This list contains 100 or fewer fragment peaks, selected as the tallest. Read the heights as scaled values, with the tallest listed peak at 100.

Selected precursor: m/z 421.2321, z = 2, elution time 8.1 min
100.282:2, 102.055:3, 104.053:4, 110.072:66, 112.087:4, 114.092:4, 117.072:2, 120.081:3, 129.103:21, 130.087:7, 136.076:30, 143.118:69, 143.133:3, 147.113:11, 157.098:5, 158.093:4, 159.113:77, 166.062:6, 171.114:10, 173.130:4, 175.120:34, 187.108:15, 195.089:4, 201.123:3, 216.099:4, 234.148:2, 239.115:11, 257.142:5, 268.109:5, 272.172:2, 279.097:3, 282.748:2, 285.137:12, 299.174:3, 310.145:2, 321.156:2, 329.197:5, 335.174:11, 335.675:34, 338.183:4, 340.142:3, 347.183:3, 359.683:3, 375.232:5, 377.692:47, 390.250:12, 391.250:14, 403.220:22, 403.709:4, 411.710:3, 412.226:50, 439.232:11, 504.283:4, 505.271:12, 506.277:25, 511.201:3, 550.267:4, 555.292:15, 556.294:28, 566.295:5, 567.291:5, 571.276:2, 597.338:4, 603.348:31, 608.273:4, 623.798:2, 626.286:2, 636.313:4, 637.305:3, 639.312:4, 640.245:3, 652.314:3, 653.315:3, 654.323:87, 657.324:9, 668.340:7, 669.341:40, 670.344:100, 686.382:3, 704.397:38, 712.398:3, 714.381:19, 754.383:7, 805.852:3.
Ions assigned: 102.06 Imm-E, 110.07 Imm-H, 112.09 Imm-R-NH3, 158.09 y1-NH3, 175.12 y1, 239.12 b2, 338.18 b3, 375.23 y3, 412.23 precursor-H2O++, 504.28 y4, 603.35 y5, 686.38 y6-H2O, 704.40 y6
Assignment: HTVESLR
Estimated probability: 99%
Molecular formula: C35H60N12O12
Calculated mass: 840.4454 Da
Error: +5.1 ppm
Matched intensity: 22%
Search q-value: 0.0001
From protein: 2-oxoglutarate synthase subunit KorA (korA, Q6M1B3)
Protein positions: 285-291
Species: Methanococcus maripaludis

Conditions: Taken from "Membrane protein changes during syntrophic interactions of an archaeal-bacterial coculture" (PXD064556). The study covers Nitratidesulfovibrio vulgaris str. Hildenborough and Methanococcus maripaludis S2. Experimental condition: material: whole cells; medium: CCMA medium, anaerobic, 37 °C; time: stationary phase. Proteolysis: trypsin. The spectra come from Orbitrap Exploris 480, and fragmentation was by HCD.